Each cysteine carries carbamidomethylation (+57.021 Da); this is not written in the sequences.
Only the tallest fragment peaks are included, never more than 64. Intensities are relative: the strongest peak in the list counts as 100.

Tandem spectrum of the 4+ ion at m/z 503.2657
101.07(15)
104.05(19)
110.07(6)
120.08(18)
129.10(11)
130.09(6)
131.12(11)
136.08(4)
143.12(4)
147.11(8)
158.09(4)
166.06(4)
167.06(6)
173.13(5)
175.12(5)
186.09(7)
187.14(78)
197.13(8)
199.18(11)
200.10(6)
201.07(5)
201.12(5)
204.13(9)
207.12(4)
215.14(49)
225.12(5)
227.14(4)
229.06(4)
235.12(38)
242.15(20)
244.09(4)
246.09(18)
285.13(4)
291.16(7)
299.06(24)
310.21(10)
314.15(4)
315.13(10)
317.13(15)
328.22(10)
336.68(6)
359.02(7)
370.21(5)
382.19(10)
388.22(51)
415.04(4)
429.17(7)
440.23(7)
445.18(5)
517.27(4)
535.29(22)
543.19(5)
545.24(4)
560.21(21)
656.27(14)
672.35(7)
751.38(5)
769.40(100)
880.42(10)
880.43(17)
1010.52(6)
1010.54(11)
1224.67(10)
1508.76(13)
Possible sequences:
#1 MNAQDLITLLQPHFPSGK - 99%
Modifications: none | Mass error: -3.3 ppm | Intensity explained: 83% | Backbone bonds with an ion: 13 of 17
Fragment assignments:
147.11 → y1
204.13 → y2
291.16 → y3
388.22 → y4
535.29 → y5
672.35 → y6
336.68 → y6^2
769.40 → y7
1010.54 → y9
1224.67 → y11
246.09 → b2
317.13 → b3
445.18 → b4
560.21 → b5
129.10 → y1-18
130.09 → y1-17
370.21 → y4-18
517.27 → y5-18
751.38 → y7-18
880.43 → y8-17
440.23 → y8-18^2
229.06 → b2-17
543.19 → b5-17
656.27 → b6-17
158.09 → internal-NA-28
186.09 → internal-NA
187.14 → internal-IT-28
197.13 → internal-IT-18
200.10 → internal-AQ
207.12 → internal-PH-28
215.14 → internal-IT
235.12 → internal-PH
242.15 → internal-LQ
244.09 → internal-QD
285.13 → internal-HF
310.21 → internal-LIT-18
315.13 → internal-AQD
328.22 → internal-LIT
382.19 → internal-PHF
429.17 → internal-NAQD
101.07 → Q immonium
104.05 → M immonium
110.07 → H immonium
120.08 → F immonium

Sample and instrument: Peptides were generated by digestion with trypsin. The measurements were made on Q Exactive. Peaks come from MaxQuant's processed lists, in which most multiply charged fragments are given as 1+.